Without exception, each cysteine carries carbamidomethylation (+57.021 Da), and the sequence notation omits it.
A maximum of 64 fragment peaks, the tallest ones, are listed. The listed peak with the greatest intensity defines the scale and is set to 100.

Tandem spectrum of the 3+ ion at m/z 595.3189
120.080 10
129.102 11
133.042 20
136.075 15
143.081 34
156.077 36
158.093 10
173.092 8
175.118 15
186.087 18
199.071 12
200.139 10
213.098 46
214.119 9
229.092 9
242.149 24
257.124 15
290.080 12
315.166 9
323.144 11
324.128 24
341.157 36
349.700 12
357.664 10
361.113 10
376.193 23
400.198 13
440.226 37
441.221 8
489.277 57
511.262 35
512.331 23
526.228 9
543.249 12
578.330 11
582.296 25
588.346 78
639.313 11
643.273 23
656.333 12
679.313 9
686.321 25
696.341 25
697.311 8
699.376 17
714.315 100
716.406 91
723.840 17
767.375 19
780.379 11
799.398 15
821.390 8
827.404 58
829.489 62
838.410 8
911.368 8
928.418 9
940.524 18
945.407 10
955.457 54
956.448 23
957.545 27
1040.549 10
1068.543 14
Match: NERDQALQLQVLNSR (confident)
Chemical formula: C73H126N26O26 | Explained intensity: 52% | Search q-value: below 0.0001 | Residues the ladder does not order: N1-R3, D4-Q5, N13-S14
Annotation:
y1-NH3: 158.093
y1: 175.118
internal LQ: 242.149
internal LNS: 315.166
y6-H2O^2: 349.700
b6^2: 357.664
y3: 376.193
b3: 400.198
y4: 489.277
y5: 588.346
b5: 643.273
a6: 686.321
y6-NH3: 699.376
b6: 714.315
y6: 716.406
b7: 827.404
y7: 829.489
y8-NH3: 940.524
b8: 955.457
y8: 957.545
a9: 1040.549
b9: 1068.543

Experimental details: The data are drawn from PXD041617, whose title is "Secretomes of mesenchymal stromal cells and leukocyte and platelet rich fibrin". The sample under study is from Homo sapiens. Recorded for this sample: material: L-PRF conditioned medium; extract: conditioned medium, 3 kDa ultrafiltration. Proteins were digested with trypsin. MS2 spectra: HCD, acquired on LTQ Orbitrap Elite.